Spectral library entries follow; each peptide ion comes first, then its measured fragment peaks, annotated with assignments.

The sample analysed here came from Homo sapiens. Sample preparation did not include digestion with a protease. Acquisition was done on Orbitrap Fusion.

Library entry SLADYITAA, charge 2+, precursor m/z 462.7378
817.410 = 100 = b8-H2O, 173.128 = 89 = a2, 359.028 = 76, 746.372 = 73 = b7-H2O, 86.096 = 67 = L/I immonium,
161.092 = 53 = y2, 445.118 = 48, 764.383 = 45 = b7, 201.123 = 41 = b2, 429.089 = 36,
136.075 = 35 = Y immonium, 179.102 = 31, 663.335 = 25 = b6, 550.252 = 25 = b5, 835.420 = 19 = b8,
173.092 = 18 = internal TA, 175.107 = 17, 749.475 = 17, 262.139 = 16 = y3, 923.574 = 16,
91.057 = 15, 145.097 = 13 = internal TA-CO, 617.294 = 13, 167.055 = 12, 532.241 = 12 = b5-H2O,
648.428 = 12, 387.188 = 11 = b4, 257.196 = 11, 806.493 = 11, 251.103 = 10 = internal DY-CO,
118.086 = 9, 110.071 = 9, 680.435 = 9, 350.134 = 9 = internal ADY, 522.255 = 8 = a5,
369.176 = 8 = b4-H2O, 535.343 = 8, 645.323 = 8 = b6-H2O, 249.159 = 8, 546.257 = 8,
173.480 = 7, 633.288 = 7, 553.302 = 7, 300.155 = 7 = internal LAD, 279.098 = 7 = internal DY,
272.160 = 6 = b3, 132.102 = 6, 225.043 = 6, 793.514 = 6, 728.362 = 6,
276.155 = 5, 291.170 = 5, 360.193 = 5 = internal YIT-H2O, 342.997 = 5, 475.218 = 5,
120.081 = 5, 149.044 = 5, 421.256 = 4, 319.166 = 4, 504.248 = 4,
564.267 = 4, 724.349 = 4 = y7, 534.340 = 4, 341.018 = 4, 382.694 = 4,
433.171 = 4, 647.426 = 4, 799.395 = 4, 215.139 = 4 = internal IT, 251.150 = 4,
504.208 = 4, 143.118 = 4, 299.062 = 4, 706.341 = 4 = y7-H2O, 197.129 = 3 = internal IT-H2O,
453.730 = 3 = prec-H2O²⁺, 245.187 = 3, 187.071 = 3 = internal AD, 719.354 = 3, 748.467 = 3,
635.302 = 3 = y6-H2O, 704.321 = 3, 405.177 = 3, 615.278 = 3, 84.081 = 3,
346.175 = 3, 87.055 = 3, 375.224 = 3 = y4, 159.076 = 3 = internal AD-CO, 223.064 = 3,
419.157 = 3, 155.117 = 3, 390.205 = 3, 157.133 = 3 = internal LA-CO, 378.202 = 3 = internal YIT,
348.119 = 3, 233.149 = 3, 455.251 = 2, 128.107 = 2, 185.129 = 2 = internal LA
Probability: 0.99

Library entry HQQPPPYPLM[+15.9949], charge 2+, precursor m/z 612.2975
848.405 = 100 = b7, 1223.588 = 82 = prec, 376.190 = 48 = y3, 146.621 = 24, 1058.543 = 23 = b9,
166.053 = 21 = y1, 146.603 = 20, 713.129 = 19, 146.629 = 16, 355.070 = 13,
394.183 = 12 = b3, 146.594 = 12, 830.412 = 11 = y7, 146.637 = 8, 110.071 = 8 = H immonium,
279.137 = 7 = y2, 146.579 = 7, 455.229 = 7 = internal PPPY, 183.149 = 7 = internal PL-CO, 146.587 = 7,
299.062 = 6, 146.645 = 6, 820.411 = 6 = a7, 733.361 = 6 = y6, 211.144 = 5 = internal PL,
146.563 = 5, 831.393 = 5, 146.669 = 5, 246.121 = 5, 491.237 = 4 = b4,
266.125 = 4 = b2, 427.235 = 4, 285.010 = 4, 146.555 = 4, 146.571 = 4,
146.653 = 4, 146.661 = 4, 330.181 = 4, 239.095 = 4, 146.677 = 4,
539.254 = 4 = y4, 173.481 = 4, 473.234 = 4 = b8²⁺, 241.092 = 4, 146.532 = 3,
420.994 = 3, 603.240 = 3, 146.539 = 3, 129.102 = 3, 358.179 = 3 = y3-H2O,
567.273 = 3, 146.684 = 3, 665.367 = 3 = internal PPPYPL, 287.008 = 3, 375.079 = 3,
529.773 = 3 = b9²⁺, 593.280 = 3, 575.354 = 3, 660.680 = 3, 146.547 = 3,
616.991 = 3, 91.057 = 3, 136.076 = 2 = Y immonium, 379.804 = 2, 312.191 = 2 = y3-CH4SO,
146.692 = 2, 146.708 = 2, 146.508 = 2, 394.363 = 2, 359.148 = 2,
343.176 = 2 = b6²⁺, 252.163 = 2, 204.917 = 2, 275.142 = 2, 197.655 = 2,
238.226 = 2
Probability: 0.99